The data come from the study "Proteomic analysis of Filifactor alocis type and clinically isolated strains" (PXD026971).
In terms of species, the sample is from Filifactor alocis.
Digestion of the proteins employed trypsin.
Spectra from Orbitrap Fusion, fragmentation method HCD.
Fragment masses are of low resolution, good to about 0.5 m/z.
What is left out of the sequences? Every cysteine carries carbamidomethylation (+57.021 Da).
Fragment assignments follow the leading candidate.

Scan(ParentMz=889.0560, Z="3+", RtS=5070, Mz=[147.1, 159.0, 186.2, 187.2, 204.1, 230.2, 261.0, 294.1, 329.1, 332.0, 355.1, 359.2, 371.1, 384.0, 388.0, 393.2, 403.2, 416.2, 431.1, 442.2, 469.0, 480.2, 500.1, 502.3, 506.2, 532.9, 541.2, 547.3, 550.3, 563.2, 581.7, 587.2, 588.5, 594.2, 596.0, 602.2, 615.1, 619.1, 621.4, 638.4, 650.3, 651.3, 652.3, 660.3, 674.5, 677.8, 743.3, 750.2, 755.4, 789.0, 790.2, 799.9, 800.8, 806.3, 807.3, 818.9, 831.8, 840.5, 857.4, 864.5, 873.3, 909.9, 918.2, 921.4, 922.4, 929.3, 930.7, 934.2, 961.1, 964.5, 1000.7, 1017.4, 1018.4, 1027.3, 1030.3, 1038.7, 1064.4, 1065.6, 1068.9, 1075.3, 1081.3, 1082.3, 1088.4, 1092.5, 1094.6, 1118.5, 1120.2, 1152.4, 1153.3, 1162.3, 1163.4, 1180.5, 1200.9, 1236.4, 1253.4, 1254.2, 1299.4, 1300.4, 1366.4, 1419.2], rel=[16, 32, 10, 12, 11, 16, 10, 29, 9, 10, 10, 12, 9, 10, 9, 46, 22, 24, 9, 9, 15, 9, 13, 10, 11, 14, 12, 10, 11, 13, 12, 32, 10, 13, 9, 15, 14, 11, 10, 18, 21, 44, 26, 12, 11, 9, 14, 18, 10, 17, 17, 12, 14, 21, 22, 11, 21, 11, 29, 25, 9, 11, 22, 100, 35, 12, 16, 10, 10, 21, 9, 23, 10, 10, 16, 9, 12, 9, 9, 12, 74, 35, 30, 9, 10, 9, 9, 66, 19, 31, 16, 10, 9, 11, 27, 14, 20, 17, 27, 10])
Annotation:
- y(1) +K, 147.1
- y(2) +M(ox), 294.1
- y(3) +V, 393.2
- y(4) +S, 480.2
- y(5) +N, 594.2
- y(6) +G, 651.3
- y(7) +V, 750.2
- y(8) +G, 807.3
- y(10) +GG, 921.4
- y(11) +C, 1081.3
- y(11)²⁺, 541.2
- y(12) +A, 1152.4
- y(13)²⁺ +F, 650.3
- b(4), 416.2
- b(5) +F, 563.2
- b(7) +NE, 806.3
- b(11), 1253.4
- y(11)-NH3, 1064.4
- b(6)-NH3, 660.3
- b(11)-NH3, 1236.4
- y(10)+i, 922.4
- y(11)+i, 1082.3
- y(12)+i, 1153.3
Plausible peptides:
- ASAWFNEGTECIFACGGGVGNSVM(ox)K (confidence 99%)
PTMs: oxidation on M24
Precursor mass error: +2.1 ppm
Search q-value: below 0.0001
Source protein: Basic membrane protein (HMPREF0389_01008, D6GQN3)
Protein positions: 230-254
Species: Filifactor alocis
Residues whose order the peaks leave open: A1-W4, N6-E7, G8-C11